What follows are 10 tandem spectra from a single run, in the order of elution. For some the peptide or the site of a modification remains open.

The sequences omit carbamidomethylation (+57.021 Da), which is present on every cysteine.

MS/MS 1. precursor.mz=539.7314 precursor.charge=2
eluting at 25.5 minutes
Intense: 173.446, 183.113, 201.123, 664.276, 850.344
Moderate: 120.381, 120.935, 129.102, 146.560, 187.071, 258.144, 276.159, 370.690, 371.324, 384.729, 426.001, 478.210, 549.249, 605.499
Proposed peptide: EVGEDASDEK
Estimated confidence: 99%
Theoretical neutral mass: 1077.4462 Da; Share of listed intensity explained: 58%; Cleavages seen: 5 of 9; Organism: Mus musculus
Peak identities:
- y2, 276.159
- y4, 478.210
- y5, 549.249
- y6, 664.276
- y8, 850.344
- y1-H2O, 129.102
- a2, 201.123
- a3, 258.144
- internal GE, 187.071

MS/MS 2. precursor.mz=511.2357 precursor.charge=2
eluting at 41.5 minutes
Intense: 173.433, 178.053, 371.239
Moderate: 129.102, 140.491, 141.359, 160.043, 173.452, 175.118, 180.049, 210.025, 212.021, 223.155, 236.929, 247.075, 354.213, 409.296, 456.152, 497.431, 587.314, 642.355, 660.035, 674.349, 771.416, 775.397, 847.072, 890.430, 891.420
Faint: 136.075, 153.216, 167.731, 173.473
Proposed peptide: MDTSTDPVR
Estimated confidence: 99%
Theoretical neutral mass: 1020.4546 Da; Share of listed intensity explained: 37%; Cleavages seen: 6 of 8; Organism: Mus musculus
Peak identities:
- y1, 175.118
- y3, 371.239
- y5, 587.314
- y6, 674.349
- y7, 775.397
- y8, 890.430
- b2, 247.075
- y3-NH3, 354.213

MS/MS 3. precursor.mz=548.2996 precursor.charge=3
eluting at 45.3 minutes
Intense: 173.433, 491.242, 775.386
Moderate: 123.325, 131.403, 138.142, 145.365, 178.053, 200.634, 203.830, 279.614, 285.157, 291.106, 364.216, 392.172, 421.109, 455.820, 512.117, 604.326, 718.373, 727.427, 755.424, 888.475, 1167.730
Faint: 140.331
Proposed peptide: RKPSSQALGNIVGCR
Estimated confidence: 90%
Theoretical neutral mass: 1641.8733 Da; Share of listed intensity explained: 53%; Cleavages seen: 6 of 14
Peak identities:
- y3, 392.172
- y4, 491.242
- y5, 604.326
- y6, 718.373
- y7, 775.386
- y8, 888.475
- b7, 755.424
- a7, 727.427
- internal LGN, 285.157

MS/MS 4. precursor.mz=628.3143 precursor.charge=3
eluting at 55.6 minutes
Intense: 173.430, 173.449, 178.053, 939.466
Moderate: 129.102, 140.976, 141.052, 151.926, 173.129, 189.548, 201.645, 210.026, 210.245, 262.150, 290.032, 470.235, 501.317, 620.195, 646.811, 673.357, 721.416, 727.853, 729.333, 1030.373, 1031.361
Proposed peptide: LSTQGSQELPLHNTDSR
Estimated confidence: 60%
Peak identities:
- y2, 262.150
- y6, 729.333
- y8, 939.466
- y8++, 470.235
- y11-NH3++, 646.811
- a2, 173.129

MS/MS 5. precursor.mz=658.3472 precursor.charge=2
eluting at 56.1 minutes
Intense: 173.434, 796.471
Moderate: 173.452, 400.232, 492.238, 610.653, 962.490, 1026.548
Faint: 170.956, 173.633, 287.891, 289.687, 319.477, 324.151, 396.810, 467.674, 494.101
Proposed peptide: TTSTEPSVIPQR
Estimated confidence: 90%
Theoretical neutral mass: 1314.6779 Da; Share of listed intensity explained: 27%; Cleavages seen: 3 of 11; Organism: Mus musculus
Peak identities:
- y3, 400.232
- y7, 796.471
- y9, 1026.548

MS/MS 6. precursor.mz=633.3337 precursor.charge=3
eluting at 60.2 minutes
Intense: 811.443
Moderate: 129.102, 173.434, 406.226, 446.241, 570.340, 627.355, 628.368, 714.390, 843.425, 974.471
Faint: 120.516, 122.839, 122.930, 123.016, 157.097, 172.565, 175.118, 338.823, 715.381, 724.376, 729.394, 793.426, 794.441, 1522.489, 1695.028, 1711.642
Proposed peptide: LKQSQEEMLPSGPAVQR
Estimated confidence: 90%
Theoretical neutral mass: 1896.9727 Da; Share of listed intensity explained: 63%; Cleavages seen: 7 of 16; Organism: Mus musculus
Peak identities:
- y1, 175.118
- y5, 570.340
- y6, 627.355
- y8, 811.443
- y8++, 406.226
- b6, 714.390
- b7, 843.425
- b8, 974.471
- y8-H2O, 793.426

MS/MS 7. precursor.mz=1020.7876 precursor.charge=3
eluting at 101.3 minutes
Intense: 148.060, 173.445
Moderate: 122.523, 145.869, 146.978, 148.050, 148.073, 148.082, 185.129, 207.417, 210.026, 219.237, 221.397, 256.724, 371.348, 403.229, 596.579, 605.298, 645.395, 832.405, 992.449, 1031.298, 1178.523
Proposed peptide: IAADLGSSSHPEEGATCAQWCNISDLDR
Estimated confidence: 60%
Peak identities:
- y3, 403.229
- y5, 605.298
- y7, 832.405
- y8, 992.449
- y9, 1178.523
- b2, 185.129

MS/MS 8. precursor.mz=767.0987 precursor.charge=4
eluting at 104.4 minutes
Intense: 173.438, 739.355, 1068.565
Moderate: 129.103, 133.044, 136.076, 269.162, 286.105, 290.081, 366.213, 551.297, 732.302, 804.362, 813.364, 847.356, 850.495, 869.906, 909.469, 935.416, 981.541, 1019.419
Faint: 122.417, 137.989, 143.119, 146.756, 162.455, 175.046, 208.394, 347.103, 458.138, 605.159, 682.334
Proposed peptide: KSEEEEDATKDTYVIECEGIGMANPHL
Estimated confidence: 90%
Theoretical neutral mass: 3064.3641 Da; Share of listed intensity explained: 51%; Cleavages seen: 10 of 26; Organism: Mus musculus
Peak identities:
- y2, 269.162
- y3, 366.213
- y5, 551.297
- y6, 682.334
- y7, 739.355
- y9, 909.469
- b6, 732.302
- b9, 1019.419
- b14++, 813.364
- b15++, 869.906
- b14-H2O++, 804.362
- internal EC, 290.081
- internal CEG, 347.103
- Imm-C(cam), 133.044
- Imm-Y, 136.076

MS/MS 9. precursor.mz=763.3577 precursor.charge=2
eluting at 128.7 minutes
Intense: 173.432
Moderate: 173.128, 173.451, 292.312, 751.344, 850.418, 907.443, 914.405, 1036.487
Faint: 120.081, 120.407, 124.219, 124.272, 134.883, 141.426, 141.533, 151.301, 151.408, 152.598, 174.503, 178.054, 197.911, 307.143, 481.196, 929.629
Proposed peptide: SISAMEGVMEALCK
Estimated confidence: 90%
Theoretical neutral mass: 1524.6986 Da; Share of listed intensity explained: 27%; Cleavages seen: 5 of 13; Organism: Mus musculus
Peak identities:
- y2, 307.143
- y6, 751.344
- y7, 850.418
- y8, 907.443
- y9, 1036.487
- a2, 173.128

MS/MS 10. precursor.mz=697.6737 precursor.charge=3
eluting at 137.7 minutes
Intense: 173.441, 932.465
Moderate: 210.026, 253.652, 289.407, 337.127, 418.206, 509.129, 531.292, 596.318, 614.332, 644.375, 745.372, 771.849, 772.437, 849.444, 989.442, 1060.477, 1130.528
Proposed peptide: HVLTYMEDAVCQLLENR
Estimated confidence: 99%
Theoretical neutral mass: 2089.9925 Da; Share of listed intensity explained: 54%; Cleavages seen: 9 of 16; Organism: Mus musculus
Peak identities:
- y3, 418.206
- y4, 531.292
- y5, 644.375
- y6, 772.437
- y7, 932.465
- b5, 614.332
- b6, 745.372
- b8, 989.442
- b9, 1060.477
- b5-H2O, 596.318

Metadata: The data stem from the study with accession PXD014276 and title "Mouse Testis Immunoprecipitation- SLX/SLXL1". Source organism: Mus musculus. Testis lysate IP with SLX/SLXL1 antibody on protein A Dynabeads, on-bead trypsin digestion, C18 desalting, nano LC (C18 50 cm, 180 min gradient), Orbitrap Fusion, data-dependent CID. Sample details: material: testis lysate; treatment: SLX/SLXL1 antibody immunoprecipitation. The protease used was trypsin. Fragmentation = HCD.